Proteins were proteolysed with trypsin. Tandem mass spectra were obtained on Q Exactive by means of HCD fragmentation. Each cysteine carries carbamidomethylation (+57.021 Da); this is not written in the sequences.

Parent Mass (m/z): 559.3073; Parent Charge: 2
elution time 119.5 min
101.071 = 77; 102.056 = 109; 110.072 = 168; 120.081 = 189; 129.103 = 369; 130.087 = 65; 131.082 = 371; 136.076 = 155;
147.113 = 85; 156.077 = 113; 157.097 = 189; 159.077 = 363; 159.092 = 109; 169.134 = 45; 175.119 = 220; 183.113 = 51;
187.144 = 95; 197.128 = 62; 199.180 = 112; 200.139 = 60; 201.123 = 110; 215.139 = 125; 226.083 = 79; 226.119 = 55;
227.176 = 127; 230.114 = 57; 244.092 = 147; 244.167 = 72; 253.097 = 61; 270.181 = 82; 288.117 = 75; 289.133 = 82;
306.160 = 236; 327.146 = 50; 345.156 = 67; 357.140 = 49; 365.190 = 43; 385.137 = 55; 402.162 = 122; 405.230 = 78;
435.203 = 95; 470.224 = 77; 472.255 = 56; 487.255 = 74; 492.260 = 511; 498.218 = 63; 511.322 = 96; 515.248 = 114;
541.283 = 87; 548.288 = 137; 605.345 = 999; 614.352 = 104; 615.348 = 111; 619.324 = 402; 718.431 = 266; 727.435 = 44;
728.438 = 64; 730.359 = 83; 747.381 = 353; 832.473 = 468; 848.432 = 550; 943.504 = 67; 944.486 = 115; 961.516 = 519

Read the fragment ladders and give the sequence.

The precursor at m/z 559.3073 with charge 2+ has a neutral mass of 1116.600 Da.

Reading from the C-terminal end, the y series starts at water plus a proton (19.018):
y1 175.119: +156.101 = R
y2 306.160: +131.041 = M
y3 435.203: +129.043 = E
y4 548.288: +113.085 = L/I
y5 619.324: +71.036 = A
y6 747.381: +128.057 = Q
y7 848.432: +101.051 = T
y8 961.516: +113.084 = L/I
From the final y ion to the full peptide (MH+): 156.09 = a gap that fits R, or G + V (order open)

Here is the b series, read from the N-terminus and starting from a proton (1.007):
b ion 157.097: +156.090 = a gap that fits R, or G + V (order open)
b ion 270.181: +113.084 = L/I

That gives {156.090}LTQALEMR; these steps do not settle the rest. Leu and Ile weigh the same, so both are written L.

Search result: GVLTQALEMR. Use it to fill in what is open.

GV weighs 156.090, for the gap of 156.090.
Calculated mass 1116.596 Da; observed 1116.600 Da.

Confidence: 99%
Identified fragments: 101.071 Imm-Q, 102.056 Imm-E, 129.103 a2, 157.097 b2, 175.119 y1, 270.181 b3, 289.133 y2-NH3, 306.160 y2, 365.190 y6-H2O^2, 435.203 y3, 472.255 y8-H2O^2, 548.288 y4, 619.324 y5, 730.359 y6-NH3, 747.381 y6, 848.432 y7, 944.486 y8-NH3, 961.516 y8
Another precursor seems to contribute: SAENILSVMR/2 at m/z 560.29, with 159.077 b2, 288.117 b3, 402.162 b4, 405.230 y3, 492.260 y4, 515.248 b5, 605.345 y5, 718.431 y6, 832.473 y7